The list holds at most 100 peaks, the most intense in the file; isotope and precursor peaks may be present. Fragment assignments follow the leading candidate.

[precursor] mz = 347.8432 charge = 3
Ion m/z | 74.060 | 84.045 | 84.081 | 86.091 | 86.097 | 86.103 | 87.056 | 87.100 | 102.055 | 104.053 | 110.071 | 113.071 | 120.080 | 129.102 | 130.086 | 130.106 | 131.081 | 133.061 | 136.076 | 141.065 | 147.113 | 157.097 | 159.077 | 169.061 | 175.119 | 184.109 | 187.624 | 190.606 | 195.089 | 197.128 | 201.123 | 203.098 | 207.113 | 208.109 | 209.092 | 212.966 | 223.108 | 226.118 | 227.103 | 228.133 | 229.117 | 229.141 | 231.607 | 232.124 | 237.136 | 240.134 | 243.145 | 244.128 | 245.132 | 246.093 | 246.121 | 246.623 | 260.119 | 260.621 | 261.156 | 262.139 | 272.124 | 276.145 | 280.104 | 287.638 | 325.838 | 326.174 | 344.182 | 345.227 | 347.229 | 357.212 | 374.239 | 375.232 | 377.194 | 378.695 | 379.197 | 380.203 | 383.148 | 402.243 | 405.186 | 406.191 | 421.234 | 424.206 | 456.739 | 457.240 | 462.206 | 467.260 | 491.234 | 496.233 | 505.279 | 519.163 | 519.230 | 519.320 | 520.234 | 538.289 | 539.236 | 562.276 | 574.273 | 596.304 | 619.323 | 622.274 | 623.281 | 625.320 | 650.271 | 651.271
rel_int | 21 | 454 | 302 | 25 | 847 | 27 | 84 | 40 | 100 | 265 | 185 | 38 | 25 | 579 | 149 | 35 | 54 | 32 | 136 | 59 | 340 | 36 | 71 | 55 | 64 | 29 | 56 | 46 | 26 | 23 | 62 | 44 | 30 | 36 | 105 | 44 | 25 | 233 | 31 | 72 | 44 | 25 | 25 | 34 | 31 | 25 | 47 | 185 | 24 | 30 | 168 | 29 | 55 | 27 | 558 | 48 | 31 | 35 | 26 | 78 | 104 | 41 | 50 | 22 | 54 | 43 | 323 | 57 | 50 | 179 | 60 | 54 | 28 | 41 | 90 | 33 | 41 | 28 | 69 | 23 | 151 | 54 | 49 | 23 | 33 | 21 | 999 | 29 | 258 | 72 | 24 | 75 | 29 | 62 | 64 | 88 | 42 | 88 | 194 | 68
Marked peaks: 519.23 is b6-H2O, 86.10 is L/I immonium, 129.10 is y1-H2O, 261.16 is y2, 84.05 is E-H2O immonium, 147.11 is y1, 374.24 is y3, 84.08 is K-NH3 immonium, 104.05 is M immonium, 520.23 is b6-H2O 13C, 650.27 is b7-H2O, 110.07 is H immonium, 244.13 is y2-NH3, 378.70 is y7²⁺, 462.21 is b5-H2O, 130.09 is y1-NH3, 102.06 is a1, 405.19 is b4-H2O, 87.06 is N immonium, 228.13 is internal-IN, 159.08 is a2, 456.74 is y9²⁺, 651.27 is b7-H2O 13C, 619.32 is y6, 379.20 is y7²⁺ 13C, 187.62 is y3²⁺, 260.12 is b6-H2O²⁺, 169.06 is b2-H2O, 131.08 is y2²⁺, 243.15 is y2-H2O, 203.10 is b4-H2O²⁺, 357.21 is y3-NH3, 87.10 is L/I immonium 13C, 157.10 is internal-GV, 130.11 is y1-H2O 13C, 505.28 is y4, 406.19 is b4-H2O 13C, 237.14 is internal-VH, 246.09 is internal-GGM, 383.15 is internal-HGGM, 260.62 is b6-H2O²⁺ 13C, 195.09 is internal-HG, 231.61 is b5-H2O²⁺, 245.13 is internal-MI, 457.24 is y9²⁺ 13C, 74.06 is y1²⁺
Interpretation: EGVHGGMINK
Estimated confidence: 99%
Molecular formula: C43H72N14O14S; Calculated monoisotopic mass: 1040.5073 Da; Mass error: +0.4 ppm; Share of listed intensity explained: 73%; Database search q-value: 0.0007

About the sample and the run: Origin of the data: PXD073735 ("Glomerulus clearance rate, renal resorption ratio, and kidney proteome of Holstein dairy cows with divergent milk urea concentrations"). The sample was sourced from Bos taurus. Sample conditions: strain: German Holstein; material: kidney cortex and medulla; medium: total mixed ration, 15% crude protein. Proteins were cut into peptides with trypsin. The data come from Q Exactive HF.